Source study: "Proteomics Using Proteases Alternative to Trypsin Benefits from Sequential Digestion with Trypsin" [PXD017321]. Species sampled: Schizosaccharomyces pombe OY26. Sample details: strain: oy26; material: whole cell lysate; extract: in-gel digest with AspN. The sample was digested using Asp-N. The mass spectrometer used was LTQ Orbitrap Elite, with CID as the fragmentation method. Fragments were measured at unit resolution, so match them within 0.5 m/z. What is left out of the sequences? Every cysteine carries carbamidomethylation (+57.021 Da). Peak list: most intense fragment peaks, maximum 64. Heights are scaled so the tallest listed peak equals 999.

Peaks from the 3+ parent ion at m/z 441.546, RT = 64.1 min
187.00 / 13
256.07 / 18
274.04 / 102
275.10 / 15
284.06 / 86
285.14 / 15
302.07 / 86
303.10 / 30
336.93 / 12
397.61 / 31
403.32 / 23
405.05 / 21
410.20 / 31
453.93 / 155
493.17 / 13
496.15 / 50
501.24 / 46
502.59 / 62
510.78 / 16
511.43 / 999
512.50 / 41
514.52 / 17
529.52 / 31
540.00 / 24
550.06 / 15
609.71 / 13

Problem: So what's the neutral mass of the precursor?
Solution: Taking the proton mass 1.00728 off the m/z and then multiplying by 3 gives 1321.616 Da.

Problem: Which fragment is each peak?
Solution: 410.20 (y6^2+), 453.93 (y7^2+), 511.43 (y8^2+), 403.32 (y9^3+), 302.07 (b2), 284.06 (b2-18), 274.04 (a2 or y6^3+)

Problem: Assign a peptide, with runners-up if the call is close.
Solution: DWDSFRNVQR (99%)

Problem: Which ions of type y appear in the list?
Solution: y6, y7, y8 and y9.

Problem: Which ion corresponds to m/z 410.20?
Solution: The m/z 410.20 peak is y6^2+, meaning the last 6 residues (FRNVQR), charge 2+.

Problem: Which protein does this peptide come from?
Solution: Protein transport protein sec24 (sec24, Q9UUI5), residues 292 to 301.